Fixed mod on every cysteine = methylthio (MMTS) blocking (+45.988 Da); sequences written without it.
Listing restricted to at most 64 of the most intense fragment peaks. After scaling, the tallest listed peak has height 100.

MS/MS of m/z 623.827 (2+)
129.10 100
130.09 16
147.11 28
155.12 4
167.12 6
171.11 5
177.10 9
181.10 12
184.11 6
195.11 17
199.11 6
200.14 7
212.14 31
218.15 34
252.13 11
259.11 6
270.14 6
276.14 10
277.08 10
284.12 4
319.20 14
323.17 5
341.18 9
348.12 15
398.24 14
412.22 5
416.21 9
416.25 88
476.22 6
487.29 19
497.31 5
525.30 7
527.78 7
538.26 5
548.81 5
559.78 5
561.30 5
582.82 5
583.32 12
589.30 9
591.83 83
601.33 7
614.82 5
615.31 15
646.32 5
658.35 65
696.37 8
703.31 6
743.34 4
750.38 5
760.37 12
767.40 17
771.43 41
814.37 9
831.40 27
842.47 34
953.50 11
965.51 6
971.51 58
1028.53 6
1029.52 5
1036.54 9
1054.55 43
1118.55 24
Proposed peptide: KM[Oxidation]EALGNAPTAK
Confidence: 99%
Mods: oxidation on M2; Theoretical neutral mass: 1245.6387 Da; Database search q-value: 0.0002; Precursor neutral mass: 1245.639 Da
Ions assigned:
147.11,y1 +K
218.15,y2 +A
319.20,y3 +T
416.25,y4 +P
487.29,y5 +A
601.33,y6 +N
658.35,y7 +G
771.43,y8 +L
842.47,y9 +A
971.51,y10 +E
1118.55,y11 +M[Oxidation]
559.78,y11^2
276.14,b2 +KM[Oxidation]
476.22,b4 +EA
589.30,b5 +L
646.32,b6 +G
760.37,b7 +N
831.40,b8 +A
416.21,b8^2
129.10,y1-18
130.09,y1-17
200.14,y2-18
398.24,y4-18
583.32,y6-18
953.50,y10-18
1054.55,y11-64
527.78,y11-64^2
212.14,b2-64
259.11,b2-17
341.18,b3-64
412.22,b4-64
525.30,b5-64
696.37,b7-64
743.34,b7-17
767.40,b8-64
814.37,b8-17
965.51,b10-64
1036.54,b11-64
561.30,a5
591.83,parent-64^2
614.82,parent-18^2
615.31,parent-17^2
171.11,int(LG)
181.10,int(PT-18)
199.11,int(PT)
252.13,int(APT-18)
270.14,int(APT)
277.08,int(M[Oxidation]E)
348.12,int(M[Oxidation]EA)

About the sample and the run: Sample from Marchantia polymorpha. For digestion, trypsin was used. The peptide ions were fragmented by HCD; the mass spectrometer was Orbitrap Exploris 480.